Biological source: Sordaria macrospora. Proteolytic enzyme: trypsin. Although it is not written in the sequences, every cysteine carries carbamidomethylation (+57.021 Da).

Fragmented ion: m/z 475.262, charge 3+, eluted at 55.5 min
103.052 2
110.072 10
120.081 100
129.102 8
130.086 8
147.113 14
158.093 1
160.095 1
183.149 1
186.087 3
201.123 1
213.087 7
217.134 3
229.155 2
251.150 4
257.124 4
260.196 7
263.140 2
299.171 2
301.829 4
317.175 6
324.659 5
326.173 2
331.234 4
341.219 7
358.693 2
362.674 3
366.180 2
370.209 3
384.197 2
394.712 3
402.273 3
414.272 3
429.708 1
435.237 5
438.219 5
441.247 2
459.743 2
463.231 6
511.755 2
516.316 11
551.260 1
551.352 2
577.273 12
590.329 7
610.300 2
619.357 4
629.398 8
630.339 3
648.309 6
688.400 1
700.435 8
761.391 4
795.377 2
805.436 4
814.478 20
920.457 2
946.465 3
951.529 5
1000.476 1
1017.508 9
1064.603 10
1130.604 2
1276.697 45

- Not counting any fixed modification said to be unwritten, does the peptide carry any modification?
  None.

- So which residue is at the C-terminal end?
  Residue: lysine (K).

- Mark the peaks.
  immonium H	110.072
immonium F	120.081
y1-H2O	129.102
y1-NH3	130.086
y1	147.113
internal-NA-CO	158.093
internal-NA	186.087
internal-PD	213.087
a2	217.134
internal-LH	251.150
internal-NAA	257.124
y2	260.196
internal-NAI	299.171
internal-PDL	326.173
y3	331.234
b6++	362.674
internal-DLH	366.180
internal-AINA	370.209
y4	402.273
internal-PDLH	463.231
b9++	511.755
y5	516.316
internal-PDLHN	577.273
y11++	590.329
b5	610.300
y6	629.398
internal-PDLHNA	648.309
y7	700.435
b7	795.377
y8	814.478
y9	951.529
y12	1276.697

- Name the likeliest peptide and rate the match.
  FPDLHNAINAAIK
Match confidence: very strong

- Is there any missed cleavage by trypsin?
  Count: 0.

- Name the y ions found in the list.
  y1, y2, y3, y4, y5, y6, y7, y8, y9, y11 and y12.

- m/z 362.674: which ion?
  m/z 362.674 is due to b6++, that is, the first 6 residues (FPDLHN), charge 2+.

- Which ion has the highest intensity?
  The peak at m/z 120.081 is the ion immonium F, which here means the immonium ion of phenylalanine.